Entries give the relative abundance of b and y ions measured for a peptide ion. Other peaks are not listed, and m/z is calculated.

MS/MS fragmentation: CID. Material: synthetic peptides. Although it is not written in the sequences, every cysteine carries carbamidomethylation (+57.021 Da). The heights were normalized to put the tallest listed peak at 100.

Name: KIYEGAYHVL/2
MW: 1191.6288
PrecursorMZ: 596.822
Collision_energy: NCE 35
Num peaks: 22
231.170 2 y2+
242.186 2 b2+
296.160 3 b5++
330.179 1 y6++
368.229 3 y3+
405.250 3 b3+
476.232 2 y8++
481.740 82 b8++
531.274 100 b9++
531.293 100 y4+
532.774 2 y9++
534.292 3 b4+
591.314 1 b5+
602.330 1 y5+
659.351 6 y6+
662.351 2 b6+
788.394 2 y7+
825.414 9 b7+
951.457 16 y8+
962.473 11 b8+
1061.542 1 b9+
1064.541 8 y9+

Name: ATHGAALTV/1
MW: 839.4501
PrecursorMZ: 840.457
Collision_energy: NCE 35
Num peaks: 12
310.151 2 b3+
332.218 1 y3+
367.172 3 b4+
403.255 1 y4+
438.210 14 b5+
474.292 1 y5+
509.247 36 b6+
531.314 2 y6+
622.331 100 b7+
668.373 24 y7+
723.378 66 b8+
769.420 1 y8+

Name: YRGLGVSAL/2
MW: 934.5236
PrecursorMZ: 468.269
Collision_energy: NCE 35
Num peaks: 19
132.102 1 y1+
203.139 19 y2+
274.153 1 b5++
290.171 37 y3+
320.172 7 b2+
323.687 1 b6++
367.203 4 b7++
377.193 2 b3+
389.239 97 y4+
402.722 100 b8++
446.261 21 y5+
490.277 13 b4+
547.299 4 b5+
559.345 1 y6+
616.366 8 y7+
646.367 99 b6+
733.399 36 b7+
772.468 1 y8+
804.436 69 b8+

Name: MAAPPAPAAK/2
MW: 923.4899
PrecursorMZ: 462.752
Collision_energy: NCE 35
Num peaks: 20
147.113 1 y1+
203.085 18 b2+
218.150 1 y2+
229.142 1 y5++
274.122 54 b3+
277.668 1 y6++
326.195 78 y7++
361.713 55 y8++
371.175 3 b4+
386.240 2 y4+
397.232 1 y9++
468.228 1 b5+
539.265 2 b6+
554.330 14 y6+
636.317 1 b7+
651.382 100 y7+
707.354 1 b8+
722.420 33 y8+
778.392 1 b9+
793.457 7 y9+

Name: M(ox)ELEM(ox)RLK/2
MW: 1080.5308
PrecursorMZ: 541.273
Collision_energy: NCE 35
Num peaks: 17
260.197 17 y2+
277.085 61 b2+
282.170 1 y4++
390.169 54 b3+
403.234 64 y6++
411.678 15 b6++
416.298 22 y3+
467.755 7 y7++
468.220 29 b7++
519.212 56 b4+
563.333 87 y4+
666.247 6 b5+
692.376 87 y5+
805.460 100 y6+
822.348 17 b6+
934.503 6 y7+
935.432 68 b7+

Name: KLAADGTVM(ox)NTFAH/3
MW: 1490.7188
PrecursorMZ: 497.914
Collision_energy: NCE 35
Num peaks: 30
156.077 12 y1+
157.115 1 b3++
227.114 5 y2+
238.119 1 y4++
242.186 4 b2+
250.147 1 b5++
295.140 6 y5++
313.223 4 b3+
329.182 4 b7++
368.658 66 y6++
374.182 42 y3+
378.716 20 b8++
384.261 10 b4+
418.192 24 y7++
452.234 37 b9++
475.230 25 y4+
499.287 1 b5+
509.255 4 b10++
554.740 10 y10++
556.309 3 b6+
559.779 26 b11++
589.273 100 y5+
590.259 32 y11++
633.313 3 b12++
657.357 31 b7+
682.319 26 y13++
736.308 96 y6+
756.425 28 b8+
835.377 2 y7+
903.460 3 b9+

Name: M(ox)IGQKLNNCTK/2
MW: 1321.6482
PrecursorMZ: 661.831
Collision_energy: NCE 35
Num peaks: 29
248.160 11 y2+
261.127 20 b2+
318.148 15 b3+
318.642 15 y5++
344.197 1 b6++
375.184 3 y6++
401.218 5 b7++
408.191 20 y3+
439.232 8 y7++
446.207 21 b4+
458.239 9 b8++
503.261 12 y8++
522.234 34 y4+
531.772 69 y9++
538.255 4 b9++
574.302 19 b5+
588.314 24 y10++
588.779 24 b10++
636.277 96 y5+
687.386 22 b6+
749.361 100 y6+
801.429 18 b7+
877.456 58 y7+
915.472 14 b8+
1005.515 13 y8+
1062.536 87 y9+
1075.502 19 b9+
1175.620 4 y10+
1176.550 19 b10+

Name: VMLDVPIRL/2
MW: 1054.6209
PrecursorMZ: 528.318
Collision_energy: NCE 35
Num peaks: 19
231.116 38 b2+
249.674 1 y4++
288.203 5 y2+
299.208 4 y5++
344.200 11 b3+
401.287 1 y3+
413.263 15 y7++
459.227 20 b4+
462.770 18 b8++
478.784 6 y8++
498.340 100 y4+
558.296 45 b5+
597.408 22 y5+
655.348 1 b6+
712.435 42 y6+
768.432 2 b7+
825.519 97 y7+
924.534 1 b8+
956.560 2 y8+

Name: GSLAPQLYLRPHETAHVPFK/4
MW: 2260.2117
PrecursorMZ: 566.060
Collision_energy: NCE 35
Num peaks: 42
258.145 41 b3+
267.154 2 y7+++
294.181 2 y2+
310.168 1 y8+++
314.184 1 y5++
329.182 100 b4+
349.703 2 y6++
388.205 2 y10+++
391.234 10 y3+
400.227 4 y7++
426.235 6 b5+
440.239 6 y11+++
445.251 6 b12+++
464.748 5 y8++
477.933 1 y12+++
488.265 9 b13+++
490.302 5 y4+
532.288 17 y13+++
545.626 4 b15+++
550.317 22 b10++
581.804 3 y10++
591.313 3 b16+++
612.669 19 y15+++
627.361 3 y5+
656.687 2 b18+++
659.854 6 y11++
667.377 3 b7+
698.398 5 y6+
705.709 9 b19+++
716.396 26 y12++
782.418 5 b14++
797.928 11 y13++
799.446 5 y7+
830.441 2 b8+
854.470 17 y14++
886.466 2 b16++
918.499 4 y15++
928.489 2 y8+
943.525 1 b9+
984.526 5 b18++
1002.544 1 y17++
1099.626 1 b10+

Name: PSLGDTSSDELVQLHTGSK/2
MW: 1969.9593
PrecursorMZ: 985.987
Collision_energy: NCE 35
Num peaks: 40
291.166 5 y3+
298.176 2 b3+
355.198 4 b4+
392.214 30 y4+
470.225 47 b5+
529.273 46 y5+
556.309 2 y10++
571.272 6 b6+
642.357 51 y6+
658.304 9 b7+
745.336 8 b8+
751.378 10 y14++
770.416 100 y7+
790.384 4 b15++
837.402 32 y16++
840.907 11 b16++
860.363 57 b9+
869.418 65 b17++
869.484 65 y8+
893.945 48 y17++
912.934 17 b18++
937.461 14 y18++
989.406 2 b10+
1102.490 20 b11+
1111.611 73 y10+
1201.558 40 b12+
1226.638 35 y11+
1313.670 44 y12+
1329.617 30 b13+
1400.702 55 y13+
1442.701 35 b14+
1501.749 65 y14+
1579.760 36 b15+
1616.776 10 y15+
1673.798 14 y16+
1680.807 9 b16+
1737.829 2 b17+
1786.882 1 y17+
1824.861 1 b18+
1873.914 1 y18+

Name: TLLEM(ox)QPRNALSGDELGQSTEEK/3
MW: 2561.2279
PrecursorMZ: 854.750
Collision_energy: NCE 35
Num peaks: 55
276.155 2 y2+
297.142 1 y5++
328.223 1 b3+
361.172 1 y6++
405.198 3 y3+
446.225 1 y8++
457.266 3 b4+
493.260 1 b8++
506.246 5 y4+
510.746 2 y9++
550.282 1 b9++
568.259 1 y10++
585.800 8 b10++
593.278 15 y5+
596.770 4 y11++
604.301 3 b5+
640.286 3 y12++
642.342 9 b11++
685.858 8 b12++
696.828 6 y13++
714.369 7 b13++
721.336 9 y6+
732.347 6 y14++
732.360 6 b6+
778.358 46 y7+
789.368 7 y15++
836.404 100 b15++
867.419 1 y16++
891.442 13 y8+
892.946 26 b16++
915.945 14 y17++
921.457 9 b17++
979.974 5 y18++
985.486 17 b18++
985.514 17 b8+
1020.484 10 y9+
1029.002 5 b19++
1053.492 14 y19++
1079.526 8 b20++
1099.556 2 b9+
1118.013 18 y20++
1135.511 11 y10+
1144.047 12 b21++
1170.594 2 b10+
1174.555 28 y21++
1192.533 9 y11+
1208.568 6 b22++
1279.565 13 y12+
1283.678 4 b11+
1370.710 2 b12+
1392.649 3 y13+
1427.731 1 b13+
1463.686 1 y14+
1577.729 1 y15+
1784.885 1 b16+

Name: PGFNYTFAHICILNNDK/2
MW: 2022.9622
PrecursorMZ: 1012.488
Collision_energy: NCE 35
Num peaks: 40
302.150 2 b3+
376.183 7 y3+
416.193 12 b4+
490.226 22 y4+
495.258 2 y8++
518.238 2 b9++
579.256 18 b5+
599.306 4 y10++
603.310 29 y5+
672.840 3 y11++
680.304 9 b6+
711.337 7 b12++
716.394 20 y6+
723.364 4 y12++
767.879 6 b13++
804.896 5 y13++
827.372 11 b7+
861.917 20 y14++
876.424 64 y7+
898.409 22 b8+
935.451 20 y15++
939.436 100 b16++
963.962 16 y16++
989.508 63 y8+
1035.468 46 b9+
1126.567 75 y9+
1148.552 64 b10+
1197.604 53 y10+
1308.583 26 b11+
1344.673 47 y11+
1421.667 42 b12+
1445.721 49 y12+
1534.751 39 b13+
1608.784 13 y13+
1648.794 17 b14+
1722.827 3 y14+
1762.837 6 b15+
1869.895 1 y15+
1877.864 3 b16+
1926.917 1 y16+

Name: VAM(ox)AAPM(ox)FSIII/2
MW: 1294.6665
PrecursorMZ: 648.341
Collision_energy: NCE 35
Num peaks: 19
245.186 18 y2+
318.148 4 b3+
358.270 2 y3+
389.185 5 b4+
445.302 4 y4+
460.222 64 b5+
557.275 1 b6+
592.370 31 y5+
704.311 5 b7+
739.406 1 y6+
836.459 100 y7+
851.379 11 b8+
907.496 5 y8+
938.411 6 b9+
978.533 3 y9+
1051.495 85 b10+
1125.568 1 y10+
1164.579 9 b11+
1196.605 1 y11+